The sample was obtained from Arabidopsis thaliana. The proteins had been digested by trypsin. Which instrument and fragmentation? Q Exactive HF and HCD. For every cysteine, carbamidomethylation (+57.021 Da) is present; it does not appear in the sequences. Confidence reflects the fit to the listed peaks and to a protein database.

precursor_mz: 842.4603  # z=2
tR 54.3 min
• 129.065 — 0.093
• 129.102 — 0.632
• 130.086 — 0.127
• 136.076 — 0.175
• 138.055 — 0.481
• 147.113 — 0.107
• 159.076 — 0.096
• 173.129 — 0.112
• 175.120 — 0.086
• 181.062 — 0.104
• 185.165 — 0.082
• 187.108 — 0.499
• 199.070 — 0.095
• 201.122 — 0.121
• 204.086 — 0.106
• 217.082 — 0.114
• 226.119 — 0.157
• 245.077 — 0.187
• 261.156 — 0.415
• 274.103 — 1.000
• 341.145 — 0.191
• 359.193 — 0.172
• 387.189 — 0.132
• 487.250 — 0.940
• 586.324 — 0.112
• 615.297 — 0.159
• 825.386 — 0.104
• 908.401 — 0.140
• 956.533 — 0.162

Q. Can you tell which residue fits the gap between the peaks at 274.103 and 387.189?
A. A difference of 113.086 is observed; it matches leucine or isoleucine (L/I), residue mass 113.084.

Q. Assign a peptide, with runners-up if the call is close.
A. TGDIVEIKLEVPENK, very high, 99%

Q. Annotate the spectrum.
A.
129.102 y1-18
130.086 y1-17
147.113 y1
159.076 b2
261.156 y2
274.103 b3
341.145 int PEN
359.193 a4
387.189 b4
487.250 y4
586.324 y5
615.297 b6
956.533 y8

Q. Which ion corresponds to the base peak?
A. m/z 274.103 is identified as b3, representing the first 3 residues (TGD), charge 1+.